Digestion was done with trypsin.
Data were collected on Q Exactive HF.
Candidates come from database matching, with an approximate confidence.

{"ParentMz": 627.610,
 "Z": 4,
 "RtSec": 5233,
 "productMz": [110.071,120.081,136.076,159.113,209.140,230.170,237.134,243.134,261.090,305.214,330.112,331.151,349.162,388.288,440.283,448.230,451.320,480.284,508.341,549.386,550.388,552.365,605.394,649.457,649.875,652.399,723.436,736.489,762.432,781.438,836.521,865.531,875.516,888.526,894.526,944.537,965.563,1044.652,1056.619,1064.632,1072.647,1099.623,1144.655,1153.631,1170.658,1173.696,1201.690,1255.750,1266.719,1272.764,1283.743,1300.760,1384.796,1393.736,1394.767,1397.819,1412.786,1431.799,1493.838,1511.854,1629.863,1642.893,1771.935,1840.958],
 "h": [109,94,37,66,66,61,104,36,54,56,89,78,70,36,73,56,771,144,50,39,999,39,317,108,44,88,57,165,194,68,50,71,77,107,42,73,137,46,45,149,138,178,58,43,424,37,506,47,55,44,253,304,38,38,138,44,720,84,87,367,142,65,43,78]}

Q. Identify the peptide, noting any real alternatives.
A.
1. [TMTpro]-NPHVALYALEVMESVVK[TMTpro] | 0.99

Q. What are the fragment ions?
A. 110.071 H immonium, 136.076 Y immonium, 209.140 internal HV-28, 237.134 internal HV, 243.134 internal LE, 261.090 internal ME, 305.214 tag ion, 451.320 y1, 550.388 y2, 649.457 y3, 736.489 y4, 865.531 y5, 1099.623 b7, 1153.631 b8-17, 1170.658 b8, 1255.750 a9, 1266.719 b9-17, 1283.743 b9, 1384.796 a10, 1394.767 b10-18, 1412.786 b10, 1493.838 b11-18, 1511.854 b11, 1642.893 b12, 1771.935 b13, 1840.958 b14-18

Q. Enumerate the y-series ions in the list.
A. y1, y2, y3, y4 and y5.

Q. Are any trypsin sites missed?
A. No site was missed.

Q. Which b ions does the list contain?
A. b7, b8, b9, b10, b11, b12 and b13.

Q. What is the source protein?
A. Hepatocyte growth factor-regulated tyrosine kinase substrate (Hgs, Q9JJ50), residues 57 to 73.